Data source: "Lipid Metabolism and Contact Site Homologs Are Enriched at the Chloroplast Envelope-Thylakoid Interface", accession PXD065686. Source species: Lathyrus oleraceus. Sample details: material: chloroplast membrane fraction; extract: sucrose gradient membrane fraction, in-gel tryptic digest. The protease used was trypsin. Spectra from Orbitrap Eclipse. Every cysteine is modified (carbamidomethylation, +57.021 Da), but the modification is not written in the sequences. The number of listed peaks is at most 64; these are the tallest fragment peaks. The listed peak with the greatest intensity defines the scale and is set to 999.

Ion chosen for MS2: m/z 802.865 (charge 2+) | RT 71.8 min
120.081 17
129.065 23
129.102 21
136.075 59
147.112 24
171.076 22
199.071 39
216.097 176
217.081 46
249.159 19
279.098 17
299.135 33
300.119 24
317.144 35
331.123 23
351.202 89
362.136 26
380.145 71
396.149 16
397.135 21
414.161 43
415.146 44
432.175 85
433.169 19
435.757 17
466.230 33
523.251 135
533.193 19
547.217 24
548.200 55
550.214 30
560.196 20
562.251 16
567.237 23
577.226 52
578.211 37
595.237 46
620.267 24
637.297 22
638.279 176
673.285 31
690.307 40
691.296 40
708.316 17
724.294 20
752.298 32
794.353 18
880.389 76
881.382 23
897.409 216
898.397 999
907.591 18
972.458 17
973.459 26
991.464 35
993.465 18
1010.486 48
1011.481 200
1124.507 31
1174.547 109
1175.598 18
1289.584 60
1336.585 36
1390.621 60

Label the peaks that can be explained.
147.112 is y1 +K; 351.202 is y3 +GF; 466.230 is y4 +D; 523.251 is y5 +G; 637.297 is y6 +N; 897.409 is y8 +PY; 1010.486 is y9 +L; 216.097 is b2 +TN; 317.144 is b3 +T; 432.175 is b4 +D; 595.237 is b5 +Y; 708.316 is b6 +L; 129.102 is y1-H2O; 620.267 is y6-NH3; 880.389 is y8-NH3; 993.465 is y9-NH3; 199.071 is b2-NH3; 299.135 is b3-H2O; 300.119 is b3-NH3; 414.161 is b4-H2O; 415.146 is b4-NH3; 577.226 is b5-H2O; 578.211 is b5-NH3; 690.307 is b6-H2O; 691.296 is b6-NH3; 567.237 is a5; 794.353 is p-NH3++; 331.123 is internal NTD; 362.136 is internal TDY-H2O; 380.145 is internal TDY; 547.217 is internal PYNGD; 120.081 is immonium F; 136.075 is immonium Y

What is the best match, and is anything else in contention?
TNTDYLPYNGDGFK
Estimated probability: 99%

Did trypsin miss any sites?
None.

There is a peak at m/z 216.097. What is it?
m/z 216.097 corresponds to b2, i.e. the first 2 residues (TN), charge 1+.